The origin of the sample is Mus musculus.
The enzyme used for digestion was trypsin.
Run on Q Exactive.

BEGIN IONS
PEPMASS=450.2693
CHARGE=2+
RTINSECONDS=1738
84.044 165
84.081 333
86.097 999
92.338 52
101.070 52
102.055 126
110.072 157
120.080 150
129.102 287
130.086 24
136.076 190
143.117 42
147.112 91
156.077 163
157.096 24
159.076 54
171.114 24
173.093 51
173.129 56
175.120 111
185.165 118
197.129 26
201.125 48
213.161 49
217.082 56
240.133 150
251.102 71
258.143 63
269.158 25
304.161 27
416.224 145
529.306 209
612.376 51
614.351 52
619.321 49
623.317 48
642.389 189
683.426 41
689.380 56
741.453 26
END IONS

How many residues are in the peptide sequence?
Number of residues: 9.

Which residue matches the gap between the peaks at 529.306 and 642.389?
Gap of 113.083 observed, consistent with residue mass 113.084 for leucine or isoleucine (L/I).

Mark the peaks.
y1 +R = 175.120, y4 +SGP = 416.224, y5 +L = 529.306, y6 +L = 642.389, y7 +V = 741.453, b2 +GT = 159.076, b3 +V = 258.143, b3-H2O = 240.133, int(VL-CO) = 185.165, int(VL) = 213.161, imm. L/I = 86.097

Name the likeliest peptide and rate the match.
GTVLLSGPR [99%]

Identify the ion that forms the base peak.
m/z 86.097 = imm. L/I; the immonium ion of leucine or isoleucine.

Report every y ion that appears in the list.
y1, y4, y5, y6 and y7.

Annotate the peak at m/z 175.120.
What appears at m/z 175.120 is y1, namely the last residue (R), charge 1+.